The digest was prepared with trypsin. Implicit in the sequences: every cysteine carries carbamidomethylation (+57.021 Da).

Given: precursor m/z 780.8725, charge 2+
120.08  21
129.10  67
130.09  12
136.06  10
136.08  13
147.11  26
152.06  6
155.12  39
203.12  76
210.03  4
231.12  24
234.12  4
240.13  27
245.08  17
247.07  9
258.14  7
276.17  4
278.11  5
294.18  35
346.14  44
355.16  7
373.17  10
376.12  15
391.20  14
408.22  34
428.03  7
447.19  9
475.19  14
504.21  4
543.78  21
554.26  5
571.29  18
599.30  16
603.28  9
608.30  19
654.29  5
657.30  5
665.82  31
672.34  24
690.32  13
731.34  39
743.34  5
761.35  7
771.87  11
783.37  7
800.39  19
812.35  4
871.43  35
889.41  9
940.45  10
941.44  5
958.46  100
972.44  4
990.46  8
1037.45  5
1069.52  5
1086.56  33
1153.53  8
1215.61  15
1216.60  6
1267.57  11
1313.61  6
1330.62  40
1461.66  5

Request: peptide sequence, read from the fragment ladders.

The 2+ precursor ion, m/z 780.8725, has neutral mass 1559.730 Da.

y series, C-terminal residue first, counted from water plus a proton (19.018):
y1 147.11: +128.09 = K
y2 294.18: +147.07 = F
y3 408.22: +114.04 = N
y4 571.29: +163.07 = Y
y5 672.34: +101.05 = T
y6 800.39: +128.05 = Q
y7 871.43: +71.04 = A
y8 958.46: +87.03 = S
y9 1086.56: +128.10 = K
y11 1330.62: +244.06 = possibly D + E (order not shown)
y12 1461.66: +131.04 = M
From the last y ion up to MH+: 99.08 = V

Start at 1.007 (a proton) and follow the b series from the N-terminus:
b2 231.12: +230.11 = possibly M + V (order not shown)
b3 346.14: +115.02 = D
b4 475.19: +129.05 = E
b5 603.28: +128.09 = K
b6 690.32: +87.04 = S
b7 761.35: +71.03 = A
b8 889.41: +128.06 = Q
b9 990.46: +101.05 = T
b11 1267.57: +277.11 = possibly N + Y (order not shown)
MH+ less water exceeds the last b ion by 275.16, corresponding to possibly F + K (order not shown)

We match the spectrum to VMDEKSAQTYNFK, calculated mass 1559.729 Da.

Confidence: 0.99
Identified fragments:
- 147.11: y1
- 294.18: y2
- 408.22: y3
- 571.29: y4
- 672.34: y5
- 800.39: y6
- 871.43: y7
- 958.46: y8
- 1086.56: y9
- 543.78: y9^2
- 608.30: y10^2
- 1330.62: y11
- 665.82: y11^2
- 1461.66: y12
- 731.34: y12^2
- 231.12: b2
- 346.14: b3
- 475.19: b4
- 603.28: b5
- 690.32: b6
- 761.35: b7
- 889.41: b8
- 990.46: b9
- 1267.57: b11
- 129.10: y1-H2O
- 130.09: y1-NH3
- 276.17: y2-H2O
- 391.20: y3-NH3
- 554.26: y4-NH3
- 783.37: y6-NH3
- 940.45: y8-H2O
- 941.44: y8-NH3
- 599.30: y10-H2O^2
- 1313.61: y11-NH3
- 657.30: y11-NH3^2
- 743.34: b7-H2O
- 972.44: b9-H2O
- 203.12: a2
- 447.19: a4
- 771.87: precursor-H2O^2
- 240.13: EK-H2O internal
- 245.08: DE internal
- 247.07: MD internal
- 258.14: EK internal
- 278.11: YN internal
- 355.16: DEK-H2O internal
- 373.17: DEK internal
- 376.12: MDE internal
- 504.21: MDEK internal
- 120.08: imm. F
- 136.08: imm. Y